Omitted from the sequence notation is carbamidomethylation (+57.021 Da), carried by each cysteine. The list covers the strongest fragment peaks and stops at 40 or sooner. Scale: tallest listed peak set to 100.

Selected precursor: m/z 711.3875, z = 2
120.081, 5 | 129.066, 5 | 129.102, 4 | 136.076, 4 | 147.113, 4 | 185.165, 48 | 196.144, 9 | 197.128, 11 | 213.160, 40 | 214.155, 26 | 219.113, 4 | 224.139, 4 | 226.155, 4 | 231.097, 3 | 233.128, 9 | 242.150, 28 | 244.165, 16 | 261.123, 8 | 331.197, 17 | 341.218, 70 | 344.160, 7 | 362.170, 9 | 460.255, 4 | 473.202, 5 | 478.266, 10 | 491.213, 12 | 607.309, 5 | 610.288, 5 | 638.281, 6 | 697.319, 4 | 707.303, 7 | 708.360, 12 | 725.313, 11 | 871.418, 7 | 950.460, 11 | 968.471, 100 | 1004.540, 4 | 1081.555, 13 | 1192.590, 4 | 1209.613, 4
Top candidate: VLQIPYTEFSPK, 99%
Mods: none
Chemical formula: C68H104N14O19
Monoisotopic mass: 1420.7602 Da
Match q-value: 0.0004
Peak identities:
147.113  y1
244.165  y2
331.197  y3
478.266  y4
607.309  y5
708.360  y6
871.418  y7
968.471  y8
1081.555  y9
1209.613  y10
213.160  b2
341.218  b3
129.102  y1-18
226.155  y2-18
460.255  y4-18
950.460  y8-18
1192.590  y10-17
185.165  a2
214.155  int(LQ-28)
231.097  int(TE)
233.128  int(PY-28)
242.150  int(LQ)
261.123  int(PY)
344.160  int(PYT-18)
362.170  int(PYT)
491.213  int(PYTE)
638.281  int(PYTEF)
725.313  int(PYTEFS)
120.081  immonium F
136.076  immonium Y

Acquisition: The study covers Spodoptera frugiperda and Trichoplusia ni. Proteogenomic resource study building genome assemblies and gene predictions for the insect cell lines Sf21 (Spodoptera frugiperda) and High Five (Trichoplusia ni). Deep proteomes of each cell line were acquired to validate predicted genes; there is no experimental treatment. Sample details: strain: Sf21; material: cells; extract: tryptic peptides, high pH reversed-phase prefractionated; method: MaxQuant Andromeda peak list, HCD FTMS. Cleavage enzyme: trypsin. The peak lists were processed by MaxQuant, which moves fragments of known charge to their 1+ m/z.